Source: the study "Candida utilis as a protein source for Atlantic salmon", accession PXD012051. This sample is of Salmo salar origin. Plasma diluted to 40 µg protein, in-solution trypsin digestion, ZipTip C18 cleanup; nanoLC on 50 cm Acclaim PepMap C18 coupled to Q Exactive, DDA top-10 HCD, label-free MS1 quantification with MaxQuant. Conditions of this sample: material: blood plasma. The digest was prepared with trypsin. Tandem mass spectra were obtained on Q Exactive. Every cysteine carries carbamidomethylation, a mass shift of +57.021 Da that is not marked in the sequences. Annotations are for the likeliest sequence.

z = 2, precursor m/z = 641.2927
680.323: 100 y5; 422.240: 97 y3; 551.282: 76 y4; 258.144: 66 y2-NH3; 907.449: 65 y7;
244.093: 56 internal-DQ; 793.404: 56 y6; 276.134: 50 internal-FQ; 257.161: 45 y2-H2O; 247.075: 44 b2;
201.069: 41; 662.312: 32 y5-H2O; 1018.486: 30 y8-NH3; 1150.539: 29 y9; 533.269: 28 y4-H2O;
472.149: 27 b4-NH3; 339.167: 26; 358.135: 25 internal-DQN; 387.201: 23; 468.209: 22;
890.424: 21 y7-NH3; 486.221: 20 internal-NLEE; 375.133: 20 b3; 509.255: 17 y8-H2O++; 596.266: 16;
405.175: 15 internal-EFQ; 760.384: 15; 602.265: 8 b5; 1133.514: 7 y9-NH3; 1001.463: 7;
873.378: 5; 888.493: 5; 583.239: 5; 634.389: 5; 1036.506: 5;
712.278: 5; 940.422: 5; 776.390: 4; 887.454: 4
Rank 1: MDQNLEEFQK
Chance of being right: 0.99
Elemental formula: C54H84N14O20S
Calculated monoisotopic mass: 1280.5707 Da
Mass error: +0.1 ppm
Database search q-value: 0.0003
Observed mass: 1280.571 Da
Residues whose order the peaks leave open: F8-K10